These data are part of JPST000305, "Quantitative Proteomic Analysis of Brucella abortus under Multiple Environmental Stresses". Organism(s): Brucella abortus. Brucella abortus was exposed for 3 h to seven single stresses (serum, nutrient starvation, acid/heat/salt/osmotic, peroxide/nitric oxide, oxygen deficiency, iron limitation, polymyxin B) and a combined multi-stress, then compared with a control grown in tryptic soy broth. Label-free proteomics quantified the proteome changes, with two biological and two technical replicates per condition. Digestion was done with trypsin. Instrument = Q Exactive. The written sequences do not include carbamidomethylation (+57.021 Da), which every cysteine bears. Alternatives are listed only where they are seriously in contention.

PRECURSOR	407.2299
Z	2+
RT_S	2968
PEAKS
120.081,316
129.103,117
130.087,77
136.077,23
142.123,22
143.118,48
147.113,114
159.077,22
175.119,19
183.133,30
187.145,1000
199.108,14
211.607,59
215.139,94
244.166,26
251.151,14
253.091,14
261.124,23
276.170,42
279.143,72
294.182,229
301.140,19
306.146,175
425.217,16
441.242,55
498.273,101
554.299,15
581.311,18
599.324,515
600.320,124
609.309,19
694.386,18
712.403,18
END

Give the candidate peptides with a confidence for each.
TLTGFFK
Match probability: 0.99

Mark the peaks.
{"y1": 147.113, "y2": 294.182, "y4": 498.273, "y5": 599.324, "y6": 712.403, "b2": 215.139, "y1-18": 129.103, "y1-17": 130.087, "y2-18": 276.170, "y5-18": 581.311, "y6-18": 694.386, "a2": 187.145, "int(TG)": 159.077, "int(TGF)": 306.146, "imm F": 120.081}

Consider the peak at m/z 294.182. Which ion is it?
Ion: y2. m/z: 294.182. Corresponds to the last 2 residues (FK), charge 1+.